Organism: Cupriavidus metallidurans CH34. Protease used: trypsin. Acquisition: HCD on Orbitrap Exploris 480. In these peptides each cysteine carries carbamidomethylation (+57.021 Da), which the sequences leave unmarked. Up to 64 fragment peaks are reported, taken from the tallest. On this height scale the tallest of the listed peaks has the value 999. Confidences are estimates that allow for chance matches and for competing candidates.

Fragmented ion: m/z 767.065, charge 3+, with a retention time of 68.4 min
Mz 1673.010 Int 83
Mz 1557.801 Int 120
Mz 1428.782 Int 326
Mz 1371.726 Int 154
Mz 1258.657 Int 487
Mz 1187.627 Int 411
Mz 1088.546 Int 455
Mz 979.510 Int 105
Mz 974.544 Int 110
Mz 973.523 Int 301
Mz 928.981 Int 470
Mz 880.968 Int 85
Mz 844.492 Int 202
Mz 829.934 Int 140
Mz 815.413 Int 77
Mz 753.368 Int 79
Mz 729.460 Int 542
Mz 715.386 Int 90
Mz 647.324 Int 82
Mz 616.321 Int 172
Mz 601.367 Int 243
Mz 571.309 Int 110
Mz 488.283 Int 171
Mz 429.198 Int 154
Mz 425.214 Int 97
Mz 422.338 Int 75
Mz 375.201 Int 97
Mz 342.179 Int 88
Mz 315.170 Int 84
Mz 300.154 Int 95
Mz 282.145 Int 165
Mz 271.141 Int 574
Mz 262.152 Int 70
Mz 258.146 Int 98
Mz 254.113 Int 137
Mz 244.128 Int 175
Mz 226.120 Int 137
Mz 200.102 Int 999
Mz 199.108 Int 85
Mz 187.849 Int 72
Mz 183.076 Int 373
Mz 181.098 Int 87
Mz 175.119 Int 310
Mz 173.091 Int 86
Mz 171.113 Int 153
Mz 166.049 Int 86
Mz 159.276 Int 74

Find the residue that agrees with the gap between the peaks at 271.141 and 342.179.
The spacing of 71.038 matches alanine (A), whose residue mass is 71.037.

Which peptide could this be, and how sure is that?
AQAATPTTEGLAVDEN(deam)KIIAER
Confidence: confident, 99%

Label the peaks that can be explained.
int GL = 171.113 | int AT = 173.091 | y1 = 175.119 | int TP-H2O = 181.098 | b2-NH3 = 183.076 | int TP = 199.108 | b2 = 200.102 | int N(deam)K = 244.128 | b3-NH3 = 254.113 | b3 = 271.141 | int TPT-H2O = 282.145 | int TPT = 300.154 | b4 = 342.179 | y3 = 375.201 | b5-H2O = 425.214 | int PTTE = 429.198 | y4 = 488.283 | y5 = 601.367 | y6 = 729.460 | y15^2 = 829.934 | y7 = 844.492 | y17^2 = 928.981 | y8 = 973.523 | y18^2 = 979.510 | y9 = 1088.546 | y10 = 1187.627 | y11 = 1258.657 | y12 = 1371.726 | y13 = 1428.782 | y14 = 1557.801

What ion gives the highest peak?
At m/z 200.102: b2, corresponding to the first 2 residues (AQ), charge 1+.

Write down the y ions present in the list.
y1, y3, y4, y5, y6, y7, y8, y9, y10, y11, y12, y13, y14, y15, y17 and y18.